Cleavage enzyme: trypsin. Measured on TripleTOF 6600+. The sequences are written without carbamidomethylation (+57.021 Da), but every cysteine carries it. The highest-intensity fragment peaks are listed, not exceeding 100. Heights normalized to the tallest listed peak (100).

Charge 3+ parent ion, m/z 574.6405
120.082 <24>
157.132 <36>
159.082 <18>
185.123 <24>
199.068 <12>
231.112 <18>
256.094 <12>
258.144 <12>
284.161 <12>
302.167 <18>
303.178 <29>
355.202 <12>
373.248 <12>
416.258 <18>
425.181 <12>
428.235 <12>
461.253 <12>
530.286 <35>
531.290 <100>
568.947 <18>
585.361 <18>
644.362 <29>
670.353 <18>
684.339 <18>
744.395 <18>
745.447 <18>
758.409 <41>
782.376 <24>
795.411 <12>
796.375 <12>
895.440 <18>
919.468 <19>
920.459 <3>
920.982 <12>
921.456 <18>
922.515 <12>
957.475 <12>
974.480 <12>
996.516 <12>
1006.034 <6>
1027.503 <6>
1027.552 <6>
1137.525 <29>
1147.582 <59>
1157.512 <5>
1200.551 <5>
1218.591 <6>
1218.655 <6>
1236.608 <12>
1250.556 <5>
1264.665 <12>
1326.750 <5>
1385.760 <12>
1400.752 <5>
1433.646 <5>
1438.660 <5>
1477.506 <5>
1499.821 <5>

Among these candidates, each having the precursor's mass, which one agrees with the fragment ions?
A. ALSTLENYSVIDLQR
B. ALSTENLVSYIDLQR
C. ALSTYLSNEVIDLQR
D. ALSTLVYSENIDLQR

D (ALSTLVYSENIDLQR). Compare the matched b and y ions: 5 for A, 4 for B, 4 for C and 8 for D.

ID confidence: 0.99
Interpreted peaks:
  531.290 y4
  758.409 y6
  157.132 a2
  644.362 y5
  1137.525 y9
  303.178 y2
  302.167 internal LST
  416.258 y3
  585.361 b6
  355.202 b4-H2O
  957.475 y8-NH3
  974.480 y8
  1236.608 y10
  1218.591 y10-H2O